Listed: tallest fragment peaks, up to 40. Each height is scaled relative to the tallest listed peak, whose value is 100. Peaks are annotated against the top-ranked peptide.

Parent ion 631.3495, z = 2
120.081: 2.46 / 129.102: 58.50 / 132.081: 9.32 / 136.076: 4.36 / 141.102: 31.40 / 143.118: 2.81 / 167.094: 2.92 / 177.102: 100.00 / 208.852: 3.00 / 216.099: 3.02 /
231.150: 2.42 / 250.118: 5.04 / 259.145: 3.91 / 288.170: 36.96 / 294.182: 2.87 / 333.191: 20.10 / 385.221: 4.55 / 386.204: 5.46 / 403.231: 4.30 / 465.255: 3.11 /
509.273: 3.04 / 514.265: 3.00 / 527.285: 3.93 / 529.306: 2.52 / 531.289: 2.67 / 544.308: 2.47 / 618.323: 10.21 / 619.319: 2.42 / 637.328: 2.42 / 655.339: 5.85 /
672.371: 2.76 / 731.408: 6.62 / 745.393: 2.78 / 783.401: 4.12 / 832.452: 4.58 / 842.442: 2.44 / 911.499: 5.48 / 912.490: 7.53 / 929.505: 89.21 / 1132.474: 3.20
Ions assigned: 403.231: y3, 618.323: y5, 832.452: y7, 929.505: y8, 465.255: y8++, 529.306: y9++, 333.191: b2, 531.289: b4, 731.408: b6, 129.102: y1-H2O, 385.221: y3-H2O, 386.204: y3-NH3, 911.499: y8-H2O, 912.490: y8-NH3, 514.265: b4-NH3, 842.442: b7-NH3, 177.102: a1, 216.099: internal SQ, 527.285: internal PTLSQ, 655.339: internal PTLSQQ, 120.081: immonium F
Assignment: [Carbamidomethyl]-FKPTLSQQQK [80%]
Precursor neutral mass: 1260.684 Da

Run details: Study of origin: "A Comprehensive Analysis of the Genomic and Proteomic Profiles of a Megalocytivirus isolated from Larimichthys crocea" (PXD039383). Species sampled: Megalocytivirus sp. Sample details: strain: FD201807; material: supernatant of virus-infected cells; genome: OQ475017. The protein sample was treated with trypsin for digestion. Acquired on Q Exactive HF with HCD.